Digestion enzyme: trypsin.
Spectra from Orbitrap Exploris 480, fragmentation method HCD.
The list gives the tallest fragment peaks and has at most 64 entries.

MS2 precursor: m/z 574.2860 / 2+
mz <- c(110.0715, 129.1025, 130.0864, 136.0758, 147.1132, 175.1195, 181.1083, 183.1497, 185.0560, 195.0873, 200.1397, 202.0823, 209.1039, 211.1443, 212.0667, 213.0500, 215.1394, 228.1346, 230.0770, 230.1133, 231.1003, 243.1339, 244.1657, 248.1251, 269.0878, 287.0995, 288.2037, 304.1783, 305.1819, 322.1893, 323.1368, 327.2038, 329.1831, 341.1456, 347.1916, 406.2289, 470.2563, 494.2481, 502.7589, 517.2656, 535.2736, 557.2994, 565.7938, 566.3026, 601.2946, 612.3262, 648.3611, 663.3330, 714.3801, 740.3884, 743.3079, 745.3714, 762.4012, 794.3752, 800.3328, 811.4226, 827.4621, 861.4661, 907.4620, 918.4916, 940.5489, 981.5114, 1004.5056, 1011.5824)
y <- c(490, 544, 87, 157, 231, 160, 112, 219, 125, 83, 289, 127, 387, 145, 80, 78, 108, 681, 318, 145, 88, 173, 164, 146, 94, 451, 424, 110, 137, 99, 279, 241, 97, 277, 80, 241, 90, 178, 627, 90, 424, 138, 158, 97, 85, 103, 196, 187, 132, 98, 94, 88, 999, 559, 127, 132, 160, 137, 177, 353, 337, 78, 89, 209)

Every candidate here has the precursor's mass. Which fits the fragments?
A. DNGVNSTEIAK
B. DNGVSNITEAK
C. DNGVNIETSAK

Choice C, DNGVNIETSAK.

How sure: firm, 99%
Peaks accounted for: 762.4012 y7; 129.1025 y1-H2O; 287.0995 b3; 535.2736 y5; 918.4916 y9; 230.0770 b2; 200.1397 y2-H2O; 406.2289 y4; 327.2038 internal VNI; 147.1132 y1; 648.3611 y6; 861.4661 y8; 305.1819 y3; 202.0823 a2; 269.0878 b3-H2O; 517.2656 y5-H2O; 745.3714 y7-NH3; 130.0864 y1-NH3; 212.0667 b2-H2O; 213.0500 b2-NH3